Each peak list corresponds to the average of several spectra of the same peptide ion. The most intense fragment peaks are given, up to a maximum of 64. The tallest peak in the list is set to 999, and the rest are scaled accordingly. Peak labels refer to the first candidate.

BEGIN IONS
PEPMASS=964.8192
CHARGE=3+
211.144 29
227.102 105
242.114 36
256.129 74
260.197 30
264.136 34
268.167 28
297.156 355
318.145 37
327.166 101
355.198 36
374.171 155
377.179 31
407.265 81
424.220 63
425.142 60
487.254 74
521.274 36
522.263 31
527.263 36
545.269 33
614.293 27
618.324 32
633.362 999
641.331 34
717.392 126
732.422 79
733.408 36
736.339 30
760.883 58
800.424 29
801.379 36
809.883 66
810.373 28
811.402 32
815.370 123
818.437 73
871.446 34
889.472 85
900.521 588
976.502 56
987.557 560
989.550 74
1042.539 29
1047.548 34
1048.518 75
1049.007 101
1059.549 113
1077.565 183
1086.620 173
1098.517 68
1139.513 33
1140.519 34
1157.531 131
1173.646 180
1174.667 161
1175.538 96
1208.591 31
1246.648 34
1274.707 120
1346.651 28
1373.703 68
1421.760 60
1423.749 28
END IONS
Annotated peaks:
- y2, 260.197
- y3, 407.265
- y5, 633.362
- y6, 732.422
- y8, 900.521
- y9, 987.557
- y10, 1086.620
- y11, 1173.646
- y12, 1274.707
- y13, 1421.760
- b4, 425.142
- b8, 815.370
- b12, 1175.538
- b4-H3PO4, 327.166
- b5-H3PO4, 424.220
- b6-H3PO4, 521.274
- b7-H3PO4, 618.324
- b8-H3PO4, 717.392
- b9-H3PO4, 818.437
- b10-H3PO4, 889.472
- b11-H3PO4, 976.502
- b12-H3PO4, 1077.565
- b12-H2O, 1157.531
- b15-H3PO4, 1373.703
- internal PE, 227.102
- internal SPA, 256.129
- internal PAV, 268.167
- internal PAQ, 297.156
- internal VSPA, 355.198
- internal PEF, 374.171
- internal QFT, 377.179
- internal PEFL, 487.254
- internal PAQFT, 545.269
- internal PAVPEF, 641.331
- y11 M+1, 1174.667
Hits: {"VSAS(ph)PPPVTASTPAQFTSVSPAVPEFLK": "highly likely, 85%", "VS(ph)ASPPPVTASTPAQFTSVSPAVPEFLK": "less likely, 15%"}
The peaks do not settle the modification site.
Mods: phosphorylation on S4 | Calculated mass: 2891.4358 Da | Intensity explained: 80% | Bond coverage: 13 of 27 | Taxon: Mus musculus

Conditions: organism=Mus musculus. Fragmentation mode: HCD.